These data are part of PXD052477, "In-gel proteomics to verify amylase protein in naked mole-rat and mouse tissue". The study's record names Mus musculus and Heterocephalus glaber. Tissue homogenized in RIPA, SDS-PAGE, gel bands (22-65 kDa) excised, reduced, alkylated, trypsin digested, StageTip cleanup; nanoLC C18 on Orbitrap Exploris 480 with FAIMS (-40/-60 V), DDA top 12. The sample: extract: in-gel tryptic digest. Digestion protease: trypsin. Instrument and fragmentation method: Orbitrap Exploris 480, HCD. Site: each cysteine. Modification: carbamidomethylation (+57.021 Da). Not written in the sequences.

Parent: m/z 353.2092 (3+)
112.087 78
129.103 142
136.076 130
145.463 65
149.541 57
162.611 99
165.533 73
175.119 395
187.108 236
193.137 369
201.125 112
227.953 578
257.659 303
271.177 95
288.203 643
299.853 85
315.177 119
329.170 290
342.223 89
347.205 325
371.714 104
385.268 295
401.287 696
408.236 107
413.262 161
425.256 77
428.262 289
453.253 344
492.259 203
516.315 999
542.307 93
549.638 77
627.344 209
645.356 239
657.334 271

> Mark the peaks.
175.119,y1 +R
288.203,y2 +L
401.287,y3 +L
516.315,y4 +D
645.356,y5 +E
342.223,b3 +RKG
413.262,b4 +A
542.307,b5 +E
657.334,b6 +D
329.170,b6(2+)
271.177,y2-NH3
627.344,y5-H2O
162.611,b3-H2O(2+)
385.268,a4
347.205,p-H2O(3+)
112.087,Imm-R-NH3

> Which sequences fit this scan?
RKGAEDLLR
How sure: 0.99
Could also be: none

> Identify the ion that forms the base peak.
The signal at m/z 516.315 is annotated y4: the last 4 residues (DLLR), charge 1+.